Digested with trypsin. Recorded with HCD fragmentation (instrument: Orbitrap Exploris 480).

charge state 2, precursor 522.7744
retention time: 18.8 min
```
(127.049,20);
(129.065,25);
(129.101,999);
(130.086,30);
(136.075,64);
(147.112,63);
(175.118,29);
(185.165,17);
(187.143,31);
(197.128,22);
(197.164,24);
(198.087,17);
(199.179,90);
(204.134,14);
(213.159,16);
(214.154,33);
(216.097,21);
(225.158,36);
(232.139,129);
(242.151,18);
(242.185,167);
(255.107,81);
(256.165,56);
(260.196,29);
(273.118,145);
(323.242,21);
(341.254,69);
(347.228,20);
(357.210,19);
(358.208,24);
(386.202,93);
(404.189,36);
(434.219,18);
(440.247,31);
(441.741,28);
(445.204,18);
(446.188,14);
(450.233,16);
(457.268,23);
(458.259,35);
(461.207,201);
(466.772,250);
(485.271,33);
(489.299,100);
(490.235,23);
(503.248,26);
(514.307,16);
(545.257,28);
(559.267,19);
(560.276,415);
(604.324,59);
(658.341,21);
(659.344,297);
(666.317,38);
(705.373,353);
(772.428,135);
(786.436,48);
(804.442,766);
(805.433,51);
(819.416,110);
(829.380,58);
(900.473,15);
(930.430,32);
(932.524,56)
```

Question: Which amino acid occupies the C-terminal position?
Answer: The residue is arginine (R).

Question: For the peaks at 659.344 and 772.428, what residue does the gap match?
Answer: That is a gap of 113.084, so it matches leucine or isoleucine (L/I) (residue mass 113.084).

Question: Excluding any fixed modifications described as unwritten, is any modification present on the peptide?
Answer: No.

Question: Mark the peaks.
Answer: [(175.118, "y1 +R"), (232.139, "y2 +G"), (404.189, "y4 +GD"), (461.207, "y5 +G"), (560.276, "y6 +V"), (659.344, "y7 +V"), (772.428, "y8 +L"), (273.118, "b3 +GSQ"), (386.202, "b4 +L"), (485.271, "b5 +V"), (441.741, "y9-H2O++"), (127.049, "b2-H2O"), (255.107, "b3-H2O"), (358.208, "a4"), (256.165, "VVG internal")]

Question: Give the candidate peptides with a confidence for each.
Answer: GSQLVVGGDGR (confident)